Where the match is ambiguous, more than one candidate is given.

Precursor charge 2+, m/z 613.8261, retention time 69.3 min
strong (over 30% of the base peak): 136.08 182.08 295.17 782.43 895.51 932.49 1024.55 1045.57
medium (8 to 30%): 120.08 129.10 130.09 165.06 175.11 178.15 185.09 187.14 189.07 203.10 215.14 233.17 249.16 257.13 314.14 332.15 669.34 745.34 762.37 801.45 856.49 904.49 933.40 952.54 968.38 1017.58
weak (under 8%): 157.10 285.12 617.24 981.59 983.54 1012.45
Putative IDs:
  TTEILRSMLY, 99%
Calculated monoisotopic mass: 1225.6377 Da; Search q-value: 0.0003; Measured neutral mass: 1225.638 Da
Assignments: 136.08 is imm. Y; 175.11 is a2; 182.08 is y1; 185.09 is b2-18; 203.10 is b2; 295.17 is y2; 314.14 is b3-18; 332.15 is b3; 669.34 is y5; 782.43 is y6; 801.45 is b7; 895.51 is y7; 904.49 is a8; 932.49 is b8; 1017.58 is a9; 1024.55 is y8; 1045.57 is b9

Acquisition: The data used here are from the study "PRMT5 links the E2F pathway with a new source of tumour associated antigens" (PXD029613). The sample under study is from Homo sapiens. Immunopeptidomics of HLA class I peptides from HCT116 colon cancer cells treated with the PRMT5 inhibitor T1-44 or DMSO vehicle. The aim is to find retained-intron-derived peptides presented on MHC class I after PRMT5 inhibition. Recorded for this sample: strain: HCT116; material: colon cancer cells. Digestion enzyme: none used. Measured on Orbitrap Fusion Lumos.